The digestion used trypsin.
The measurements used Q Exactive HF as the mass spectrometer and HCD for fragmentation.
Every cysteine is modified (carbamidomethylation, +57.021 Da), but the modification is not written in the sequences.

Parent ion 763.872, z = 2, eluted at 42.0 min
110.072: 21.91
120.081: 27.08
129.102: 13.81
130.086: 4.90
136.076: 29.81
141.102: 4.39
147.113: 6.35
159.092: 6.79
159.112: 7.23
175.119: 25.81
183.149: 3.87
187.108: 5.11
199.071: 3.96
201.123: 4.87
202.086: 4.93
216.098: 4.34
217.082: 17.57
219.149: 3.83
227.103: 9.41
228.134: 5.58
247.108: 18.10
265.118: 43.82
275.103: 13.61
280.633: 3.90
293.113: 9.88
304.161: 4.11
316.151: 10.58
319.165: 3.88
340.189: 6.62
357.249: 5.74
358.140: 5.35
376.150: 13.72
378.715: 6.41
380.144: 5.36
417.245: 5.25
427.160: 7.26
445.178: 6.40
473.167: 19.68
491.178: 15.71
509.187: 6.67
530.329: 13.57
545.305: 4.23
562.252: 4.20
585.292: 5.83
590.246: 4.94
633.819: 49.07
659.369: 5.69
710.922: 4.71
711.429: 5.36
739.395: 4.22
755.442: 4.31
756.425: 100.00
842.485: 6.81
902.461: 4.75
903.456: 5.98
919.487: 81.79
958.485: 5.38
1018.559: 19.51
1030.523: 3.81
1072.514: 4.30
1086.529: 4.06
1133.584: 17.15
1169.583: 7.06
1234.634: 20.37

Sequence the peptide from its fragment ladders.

The precursor appears at m/z 763.872 with charge 2+; its neutral mass is 1525.729 Da.

y series, read from the C-terminus, starting from water plus a proton (19.018):
y1 175.119: +156.101 = R
y2 304.161: +129.042 = E
y3 417.245: +113.084 = L/I
y4 530.329: +113.084 = L/I
y5 659.369: +129.040 = E
y6 756.425: +97.056 = P
y7 919.487: +163.062 = Y
y8 1018.559: +99.072 = V
y9 1133.584: +115.025 = D
y10 1234.634: +101.050 = T
Gap between the last y ion and the whole peptide (MH+): 292.10 = maybe E + Y; order not shown

b fragments, read from the N-terminus, starting with one proton (1.007):
b2 293.113: +292.106 = maybe E + Y; order not shown
b4 509.187: +216.074 = maybe D + T, or E + S; order not shown

From these steps alone: (292.106 Da)TDVYPELLER. Any L could be I.

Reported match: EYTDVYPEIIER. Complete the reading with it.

The gap of 292.106 is EY, calculated 292.106.
Total: 1525.730 Da calculated, 1525.729 Da from the precursor.

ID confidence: almost certain
Identified fragments: 175.12 -> y1 +R | 304.16 -> y2 +E | 417.25 -> y3 +I | 530.33 -> y4 +I | 659.37 -> y5 +E | 756.43 -> y6 +P | 378.72 -> y6(2+) | 919.49 -> y7 +Y | 1018.56 -> y8 +V | 1133.58 -> y9 +D | 1234.63 -> y10 +T | 293.11 -> b2 +EY | 509.19 -> b4 +TD | 739.40 -> y6-NH3 | 902.46 -> y7-NH3 | 275.10 -> b2-H2O | 376.15 -> b3-H2O | 491.18 -> b4-H2O | 590.25 -> b5-H2O | 265.12 -> a2 | 199.07 -> int. TD-H2O | 217.08 -> int. TD | 227.10 -> int. PE | 316.15 -> int. TDV | 340.19 -> int. PEI | 380.14 -> int. YTD | 136.08 -> Imm-Y